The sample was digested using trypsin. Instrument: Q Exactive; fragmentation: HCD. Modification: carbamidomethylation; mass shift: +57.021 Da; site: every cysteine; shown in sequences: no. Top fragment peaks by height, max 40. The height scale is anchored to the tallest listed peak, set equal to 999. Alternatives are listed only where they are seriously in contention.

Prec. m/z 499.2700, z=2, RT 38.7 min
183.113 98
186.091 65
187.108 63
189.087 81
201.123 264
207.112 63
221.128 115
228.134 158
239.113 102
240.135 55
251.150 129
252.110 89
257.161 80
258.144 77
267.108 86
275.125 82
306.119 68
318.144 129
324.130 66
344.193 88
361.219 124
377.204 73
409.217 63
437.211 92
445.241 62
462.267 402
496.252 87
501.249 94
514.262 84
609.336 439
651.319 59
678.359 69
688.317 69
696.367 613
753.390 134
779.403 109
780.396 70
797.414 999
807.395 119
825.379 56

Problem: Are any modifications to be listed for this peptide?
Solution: No, nothing to report.

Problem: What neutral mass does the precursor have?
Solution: First m/z − 1.00728, then × 2: 996.525 Da.

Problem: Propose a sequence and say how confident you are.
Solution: SLTSFTSVR
Estimated confidence: confident, 99%

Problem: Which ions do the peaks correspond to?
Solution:
m/z 361.219: y(3)
m/z 462.267: y(4)
m/z 609.336: y(5)
m/z 696.367: y(6)
m/z 797.414: y(7)
m/z 201.123: b(2)
m/z 257.161: y(2)-NH3
m/z 344.193: y(3)-NH3
m/z 445.241: y(4)-NH3
m/z 678.359: y(6)-H2O
m/z 779.403: y(7)-H2O
m/z 183.113: b(2)-H2O
m/z 187.108: int(SV)
m/z 189.087: int(TS)

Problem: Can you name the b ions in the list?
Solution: b2.

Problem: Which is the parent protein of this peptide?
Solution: Inactive rhomboid protein 2 (RHBDF2, Q6PJF5), residues 218 to 226.